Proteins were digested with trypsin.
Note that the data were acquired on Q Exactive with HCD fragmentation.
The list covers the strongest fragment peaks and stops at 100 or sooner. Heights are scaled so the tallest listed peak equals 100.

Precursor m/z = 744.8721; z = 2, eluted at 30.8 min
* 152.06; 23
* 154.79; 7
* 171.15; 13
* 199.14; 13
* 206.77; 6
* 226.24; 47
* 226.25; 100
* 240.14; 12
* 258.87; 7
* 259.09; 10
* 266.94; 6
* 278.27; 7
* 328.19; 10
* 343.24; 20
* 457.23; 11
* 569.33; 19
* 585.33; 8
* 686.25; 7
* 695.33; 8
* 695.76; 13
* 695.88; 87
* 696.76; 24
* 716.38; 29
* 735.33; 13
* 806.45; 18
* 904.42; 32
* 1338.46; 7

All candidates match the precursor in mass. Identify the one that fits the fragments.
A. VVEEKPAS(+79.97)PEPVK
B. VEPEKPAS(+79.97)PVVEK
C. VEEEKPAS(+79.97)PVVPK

A fits best. For the b and y ions, the match counts are 7 for A, 1 for B and 2 for C.

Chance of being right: 99%
Assignments: 695.88 -> precursor-98(2+); 904.42 -> y8; 343.24 -> y3; 569.33 -> y5; 806.45 -> y8-98; 199.14 -> b2; 171.15 -> a2; 457.23 -> b4; 328.19 -> b3; 259.09 -> int EE; 585.33 -> b5